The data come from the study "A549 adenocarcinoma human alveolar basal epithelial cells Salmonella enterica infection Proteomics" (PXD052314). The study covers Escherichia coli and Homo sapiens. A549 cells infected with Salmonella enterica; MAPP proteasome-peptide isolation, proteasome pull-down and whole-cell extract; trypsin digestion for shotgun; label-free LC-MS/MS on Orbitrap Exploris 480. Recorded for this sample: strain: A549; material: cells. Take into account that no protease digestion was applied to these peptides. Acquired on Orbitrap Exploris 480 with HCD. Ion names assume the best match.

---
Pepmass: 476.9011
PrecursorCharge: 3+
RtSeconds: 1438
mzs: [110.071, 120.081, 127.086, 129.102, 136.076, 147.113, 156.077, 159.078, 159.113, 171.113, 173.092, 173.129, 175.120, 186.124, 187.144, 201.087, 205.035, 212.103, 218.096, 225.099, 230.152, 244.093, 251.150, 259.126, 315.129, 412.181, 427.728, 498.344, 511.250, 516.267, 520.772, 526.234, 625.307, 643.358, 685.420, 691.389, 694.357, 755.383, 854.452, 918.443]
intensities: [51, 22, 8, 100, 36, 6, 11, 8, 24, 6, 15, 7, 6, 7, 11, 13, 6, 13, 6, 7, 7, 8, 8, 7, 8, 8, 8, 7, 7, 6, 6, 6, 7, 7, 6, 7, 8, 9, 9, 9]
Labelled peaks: 129.102 is y1-H2O, 136.076 is imm. Y, 147.113 is y1, 212.103 is b2, 230.152 is y2-H2O, 412.181 is b4, 511.250 is b5, 526.234 is y4, 755.383 is y6, 918.443 is y7
Best candidate: PNEAVYTKMM[Oxidation]TK, probability 65%; PNEAVYTKM[Oxidation]MTK, probability 35%
Protein: Glucose-6-phosphate 1-dehydrogenase (G6PD, P11413)
Species: Homo sapiens
Observed mass: 1427.681 Da